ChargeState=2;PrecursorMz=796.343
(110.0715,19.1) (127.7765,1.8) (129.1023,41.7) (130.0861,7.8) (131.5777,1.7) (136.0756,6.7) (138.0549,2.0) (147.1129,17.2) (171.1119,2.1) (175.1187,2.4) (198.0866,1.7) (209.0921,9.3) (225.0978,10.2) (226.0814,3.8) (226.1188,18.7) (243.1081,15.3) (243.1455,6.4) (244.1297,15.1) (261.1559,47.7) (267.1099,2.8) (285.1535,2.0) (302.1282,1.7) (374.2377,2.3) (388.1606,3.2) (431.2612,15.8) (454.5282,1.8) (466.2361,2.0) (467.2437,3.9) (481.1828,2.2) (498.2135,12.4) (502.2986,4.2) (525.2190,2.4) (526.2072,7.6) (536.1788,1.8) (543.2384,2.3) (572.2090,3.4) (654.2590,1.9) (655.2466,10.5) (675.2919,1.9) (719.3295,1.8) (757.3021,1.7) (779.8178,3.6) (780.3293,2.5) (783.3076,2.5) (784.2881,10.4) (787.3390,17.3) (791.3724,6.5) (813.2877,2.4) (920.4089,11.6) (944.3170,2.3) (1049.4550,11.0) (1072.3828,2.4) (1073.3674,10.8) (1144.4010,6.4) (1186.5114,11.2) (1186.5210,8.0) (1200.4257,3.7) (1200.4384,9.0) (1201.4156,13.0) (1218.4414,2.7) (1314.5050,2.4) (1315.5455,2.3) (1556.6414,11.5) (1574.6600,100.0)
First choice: QNYHEEC(cam)EAGINK, 99%
Modifications: carbamidomethylation on C7
Intensity explained: 65%
Backbone bonds with an ion: 11 of 12
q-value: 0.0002
Neutral mass: 1590.671 Da
Order not shown by the fragments: Q1-N2
Peak assignments: 110.07 [H immonium], 129.10 [y1-H2O], 130.09 [y1-NH3], 136.08 [Y immonium], 147.11 [y1], 171.11 [internal GI], 225.10 [b2-H2O], 226.08 [b2-NH3], 243.11 [b2], 243.15 [y2-H2O], 244.13 [y2-NH3], 261.16 [y2], 267.11 [internal HE], 285.15 [internal GIN], 374.24 [y3], 388.16 [b3-H2O], 431.26 [y4], 481.18 [b7 2+], 502.30 [y5], 525.22 [b4-H2O], 526.21 [b4-NH3], 543.24 [b4], 572.21 [b9-H2O 2+], 654.26 [b5-H2O], 655.25 [b5-NH3], 675.29 [y11 2+], 783.31 [b6-H2O], 784.29 [b6-NH3], 787.34 [prec-H2O 2+], 791.37 [y7], 920.41 [y8], 944.32 [b7-NH3], 1049.46 [y9], 1072.38 [b8-H2O], 1073.37 [b8-NH3], 1144.40 [b9-NH3], 1186.51 [y10], 1200.44 [b10-H2O], 1201.42 [b10-NH3], 1218.44 [b10], 1314.51 [b11-NH3]

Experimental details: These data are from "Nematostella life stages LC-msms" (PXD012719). Organism of origin: Nematostella vectensis. Proteins were cut into peptides with trypsin. The peptides were measured on Q Exactive. Fragments with a clear isotope pattern were recalculated as singly charged ions.